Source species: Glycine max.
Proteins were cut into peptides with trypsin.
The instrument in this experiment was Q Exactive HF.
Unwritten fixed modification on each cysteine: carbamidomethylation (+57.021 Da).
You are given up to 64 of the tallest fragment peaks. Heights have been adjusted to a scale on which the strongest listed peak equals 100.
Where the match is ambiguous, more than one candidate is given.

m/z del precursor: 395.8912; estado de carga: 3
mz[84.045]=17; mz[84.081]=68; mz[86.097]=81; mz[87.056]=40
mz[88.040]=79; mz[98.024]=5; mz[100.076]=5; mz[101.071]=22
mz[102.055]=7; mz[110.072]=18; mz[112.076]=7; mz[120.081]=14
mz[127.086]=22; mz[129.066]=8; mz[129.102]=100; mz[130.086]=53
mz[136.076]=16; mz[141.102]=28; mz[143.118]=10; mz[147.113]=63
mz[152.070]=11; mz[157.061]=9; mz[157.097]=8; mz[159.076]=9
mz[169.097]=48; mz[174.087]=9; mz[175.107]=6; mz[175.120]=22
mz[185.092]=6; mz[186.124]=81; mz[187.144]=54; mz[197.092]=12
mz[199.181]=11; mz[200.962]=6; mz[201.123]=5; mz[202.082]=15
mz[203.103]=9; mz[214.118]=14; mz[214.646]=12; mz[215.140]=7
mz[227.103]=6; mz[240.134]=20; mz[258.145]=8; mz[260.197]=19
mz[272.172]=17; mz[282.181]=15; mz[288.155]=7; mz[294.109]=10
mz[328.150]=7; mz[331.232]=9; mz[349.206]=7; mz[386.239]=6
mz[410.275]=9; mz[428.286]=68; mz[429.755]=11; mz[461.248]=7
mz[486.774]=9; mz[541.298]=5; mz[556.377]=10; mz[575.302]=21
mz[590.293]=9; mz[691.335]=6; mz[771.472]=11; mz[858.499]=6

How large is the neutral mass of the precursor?
In daltons, 1184.652, from (m/z − 1.00728) × 3.

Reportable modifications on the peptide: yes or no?
No, there is none to report.

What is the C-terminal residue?
That is lysine (K).

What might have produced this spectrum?
NVNSSQKPALK
Probability: 0.99

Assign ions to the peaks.
147.113 → y1
260.197 → y2
331.232 → y3
428.286 → y4
214.646 → y4++
556.377 → y5
771.472 → y7
386.239 → y7++
858.499 → y8
429.755 → y8++
486.774 → y9++
214.118 → b2
129.102 → y1-H2O
130.086 → y1-NH3
410.275 → y4-H2O
197.092 → b2-NH3
87.056 → a1
186.124 → a2
282.181 → internal PAL
84.045 → Imm-Q-NH3
84.081 → Imm-K-NH3
86.097 → Imm-L/I
101.071 → Imm-Q

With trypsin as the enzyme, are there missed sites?
Missed sites: 0.

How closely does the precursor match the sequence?
Taking 395.8911 as the calculated m/z, the error equals +0.4 ppm.